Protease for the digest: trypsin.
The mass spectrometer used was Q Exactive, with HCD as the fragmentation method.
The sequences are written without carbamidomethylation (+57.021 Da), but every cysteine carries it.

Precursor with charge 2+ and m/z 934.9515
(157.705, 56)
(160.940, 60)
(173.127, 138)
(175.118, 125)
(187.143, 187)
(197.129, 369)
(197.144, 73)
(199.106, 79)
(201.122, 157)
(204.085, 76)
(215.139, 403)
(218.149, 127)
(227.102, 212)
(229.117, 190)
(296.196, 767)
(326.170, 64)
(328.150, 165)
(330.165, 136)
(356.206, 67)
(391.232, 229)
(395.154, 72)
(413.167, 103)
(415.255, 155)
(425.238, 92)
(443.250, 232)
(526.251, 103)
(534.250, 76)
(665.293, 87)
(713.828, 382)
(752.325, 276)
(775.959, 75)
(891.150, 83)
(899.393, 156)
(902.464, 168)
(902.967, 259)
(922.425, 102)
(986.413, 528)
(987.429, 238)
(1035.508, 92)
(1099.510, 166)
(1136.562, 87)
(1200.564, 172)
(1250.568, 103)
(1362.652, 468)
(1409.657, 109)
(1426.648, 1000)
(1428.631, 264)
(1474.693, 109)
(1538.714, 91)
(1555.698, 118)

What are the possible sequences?
ITVEPETLSFSQM(+15.99)NEK - 99%

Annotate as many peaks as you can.
173.127 -> internal TV-CO, 187.143 -> a2, 197.129 -> b2-H2O, 199.106 -> internal EP-CO, 201.122 -> internal TV, 215.139 -> b2, 227.102 -> internal EP, 229.117 -> internal VE, 296.196 -> b3-H2O, 326.170 -> internal VEP, 328.150 -> internal PET, 330.165 -> internal TVE, 415.255 -> a4, 425.238 -> b4-H2O, 443.250 -> b4, 665.293 -> y5, 713.828 -> y12++, 752.325 -> y6, 899.393 -> y7, 922.425 -> y8-CH4SO, 1035.508 -> y9-CH4SO, 1099.510 -> y9, 1136.562 -> y10-CH4SO, 1200.564 -> y10, 1362.652 -> y12-CH4SO, 1426.648 -> y12, 1555.698 -> y13

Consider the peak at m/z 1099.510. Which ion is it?
For m/z 1099.510, the assignment is y9: the last 9 residues (LSFSQMNEK), charge 1+.